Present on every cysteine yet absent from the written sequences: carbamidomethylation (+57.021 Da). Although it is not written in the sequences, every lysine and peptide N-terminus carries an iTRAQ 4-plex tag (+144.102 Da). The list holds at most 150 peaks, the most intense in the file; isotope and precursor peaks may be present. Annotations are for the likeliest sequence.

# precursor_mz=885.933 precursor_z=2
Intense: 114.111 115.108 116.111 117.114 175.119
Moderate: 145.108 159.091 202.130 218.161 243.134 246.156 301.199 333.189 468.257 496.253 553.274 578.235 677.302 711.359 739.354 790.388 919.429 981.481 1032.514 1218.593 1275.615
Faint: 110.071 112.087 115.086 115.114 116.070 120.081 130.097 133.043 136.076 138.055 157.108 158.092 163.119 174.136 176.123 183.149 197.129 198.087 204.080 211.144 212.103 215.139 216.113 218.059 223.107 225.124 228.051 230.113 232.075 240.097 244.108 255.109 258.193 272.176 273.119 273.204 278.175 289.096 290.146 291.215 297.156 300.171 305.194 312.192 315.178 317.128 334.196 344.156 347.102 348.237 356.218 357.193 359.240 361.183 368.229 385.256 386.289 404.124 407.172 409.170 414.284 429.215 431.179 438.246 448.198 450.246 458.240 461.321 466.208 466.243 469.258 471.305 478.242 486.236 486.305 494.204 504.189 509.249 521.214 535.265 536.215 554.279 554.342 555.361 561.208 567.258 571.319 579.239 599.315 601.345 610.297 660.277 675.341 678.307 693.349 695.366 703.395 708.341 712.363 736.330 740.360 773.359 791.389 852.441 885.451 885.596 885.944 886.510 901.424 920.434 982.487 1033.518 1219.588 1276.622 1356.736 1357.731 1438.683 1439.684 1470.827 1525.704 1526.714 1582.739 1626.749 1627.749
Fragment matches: 175.12 is y_1, 290.15 is y_2, 361.18 is y_3, 521.21 is y_4, 578.24 is y_5, 677.30 is y_6, 790.39 is y_7, 919.43 is y_8, 1032.51 is y_9, 1218.59 is y_10, 1275.62 is y_11, 1438.68 is y_12, 1525.70 is y_13, 246.16 is b_1, 333.19 is b_2, 496.25 is b_3, 553.27 is b_4, 739.35 is b_5, 852.44 is b_6, 981.48 is b_7, 157.11 is y_1-H2O, 158.09 is y_1-NH3, 273.12 is y_2-NH3, 344.16 is y_3-NH3, 504.19 is y_4-NH3, 561.21 is y_5-NH3, 660.28 is y_6-NH3, 773.36 is y_7-NH3, 901.42 is y_8-H2O, 315.18 is b_2-H2O, 478.24 is b_3-H2O, 535.27 is b_4-H2O, 218.16 is a_1, 305.19 is a_2, 468.26 is a_3, 711.36 is a_5, 204.08 is internal CA-CO, 215.14 is internal IE-CO, 216.11 is internal GW-CO, 218.06 is internal GC, 225.12 is internal IE-H2O, 232.08 is internal CA, 243.13 is internal IE, 244.11 is internal GW, 272.18 is internal WI-CO, 289.10 is internal GCA, 300.17 is internal WI, 317.13 is internal VGC, 347.10 is internal CAD, 356.22 is internal IEI, 357.19 is internal GWI, 404.12 is internal GCAD, 407.17 is internal YGW, 429.22 is internal WIE, 486.24 is internal GWIE, 494.20 is internal SYGW, 112.09 is Imm-R-NH3, 133.04 is Imm-C(cam), 136.08 is Imm-Y, 159.09 is Imm-W, 145.11 is tag ion, 114.11 is tag reporter, 115.11 is tag reporter, 115.11 is tag reporter, 116.11 is tag reporter, 117.11 is tag reporter, 176.12 is y_1 13C, 334.20 is b_2 13C, 469.26 is a_3 13C, 554.28 is b_4 13C, 579.24 is y_5 13C, 678.31 is y_6 13C, 712.36 is a_5 13C, 740.36 is b_5 13C, 791.39 is y_7 13C, 920.43 is y_8 13C, 982.49 is b_7 13C, 1033.52 is y_9 13C, 1219.59 is y_10 13C, 1276.62 is y_11 13C, 1439.68 is y_12 13C, 1526.71 is y_13 13C
Best match: TSYGWIEIVGCADR
Confidence: 0.99
Mods: only the fixed ones; Matched intensity: 78%; Organism: Mus musculus

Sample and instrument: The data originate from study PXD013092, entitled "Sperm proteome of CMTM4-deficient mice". The sample originates from Mus musculus. Enzymatic digestion was performed using trypsin. The mass spectrometer was Q Exactive.